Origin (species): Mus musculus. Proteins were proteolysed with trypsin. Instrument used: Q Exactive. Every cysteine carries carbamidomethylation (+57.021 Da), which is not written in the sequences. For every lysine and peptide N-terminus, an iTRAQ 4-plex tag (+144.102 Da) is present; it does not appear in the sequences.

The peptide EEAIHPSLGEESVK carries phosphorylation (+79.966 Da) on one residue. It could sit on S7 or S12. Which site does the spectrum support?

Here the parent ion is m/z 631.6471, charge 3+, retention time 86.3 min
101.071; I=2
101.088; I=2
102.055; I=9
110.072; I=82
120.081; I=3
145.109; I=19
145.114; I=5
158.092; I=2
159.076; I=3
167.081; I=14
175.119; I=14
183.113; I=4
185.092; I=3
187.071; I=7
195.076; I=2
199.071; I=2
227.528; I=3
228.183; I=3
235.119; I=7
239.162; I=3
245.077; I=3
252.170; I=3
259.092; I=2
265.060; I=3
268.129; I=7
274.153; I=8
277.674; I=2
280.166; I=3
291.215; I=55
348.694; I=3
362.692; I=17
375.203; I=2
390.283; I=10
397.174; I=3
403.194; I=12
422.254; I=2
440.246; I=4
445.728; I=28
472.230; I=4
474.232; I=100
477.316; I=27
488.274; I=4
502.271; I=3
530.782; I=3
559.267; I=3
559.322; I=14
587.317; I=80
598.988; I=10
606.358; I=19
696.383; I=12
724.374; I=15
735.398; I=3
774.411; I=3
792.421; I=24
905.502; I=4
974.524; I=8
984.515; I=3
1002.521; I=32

Localized to S7: EEAIHPS[Phospho]LGEESVK. S7, not S12, is consistent with y3 at 477.316, y4 at 606.358 and y6 at 792.421.

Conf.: secure
Fragment assignments: 102.055 [imm. E]; 110.072 [imm. H]; 145.109 [intact tag]; 159.076 [internal-GE-CO]; 187.071 [internal-GE]; 235.119 [internal-HP]; 239.162 [y3 2+]; 259.092 [internal-EE]; 265.060 [internal-PS[Phospho]]; 274.153 [b1]; 291.215 [y1]; 362.692 [b5 2+]; 375.203 [a2]; 390.283 [y2]; 403.194 [b2]; 445.728 [b7-H3PO4 2+]; 474.232 [b3]; 477.316 [y3]; 502.271 [b8-H3PO4 2+]; 530.782 [b9-H3PO4 2+]; 559.322 [a4]; 587.317 [b4]; 598.988 [prec-H3PO4 3+]; 606.358 [y4]; 696.383 [a5]; 724.374 [b5]; 735.398 [y5]; 774.411 [y6-H2O]; 792.421 [y6]; 905.502 [y7]; 974.524 [y8-H3PO4]